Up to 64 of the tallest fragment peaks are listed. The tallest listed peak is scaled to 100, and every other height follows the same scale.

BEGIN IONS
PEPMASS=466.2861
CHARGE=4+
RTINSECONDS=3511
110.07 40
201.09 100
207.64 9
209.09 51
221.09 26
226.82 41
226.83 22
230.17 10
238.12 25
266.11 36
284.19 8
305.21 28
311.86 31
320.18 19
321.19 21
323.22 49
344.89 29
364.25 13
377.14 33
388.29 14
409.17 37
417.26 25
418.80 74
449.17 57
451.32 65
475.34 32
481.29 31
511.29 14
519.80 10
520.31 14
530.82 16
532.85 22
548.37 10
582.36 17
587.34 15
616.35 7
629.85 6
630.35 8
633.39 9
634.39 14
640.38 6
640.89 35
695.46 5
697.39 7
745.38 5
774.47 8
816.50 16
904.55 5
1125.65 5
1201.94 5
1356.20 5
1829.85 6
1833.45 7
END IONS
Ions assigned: 451.32 is y1 +K(tmtpro); 582.36 is y2 +M; 697.39 is y3 +D; 418.80 is b2++ +(tmtpro)-VK(tmtpro); 475.34 is b3++ +L; 532.85 is b4++ +D; 640.89 is b6++ +TD; 305.21 is tag ion
Best hit: (tmtpro)-VK(tmtpro)LDTDMK(tmtpro)
ID confidence: 99%
Share of listed intensity explained: 23%; Bonds covered: 6 of 7; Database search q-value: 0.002

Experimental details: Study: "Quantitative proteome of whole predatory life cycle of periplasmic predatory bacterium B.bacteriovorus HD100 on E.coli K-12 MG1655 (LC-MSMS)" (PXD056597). The sample derives from Bdellovibrio bacteriovorus HD100. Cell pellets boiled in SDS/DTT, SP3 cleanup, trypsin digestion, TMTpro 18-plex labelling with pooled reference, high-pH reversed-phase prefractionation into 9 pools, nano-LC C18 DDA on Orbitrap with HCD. Experimental condition: strain: HD100 and K-12 MG1655; material: cell pellet; genotype: wild type; medium: Ca/HEPES buffer. Digestion: trypsin. MS instrument: Orbitrap Fusion Lumos.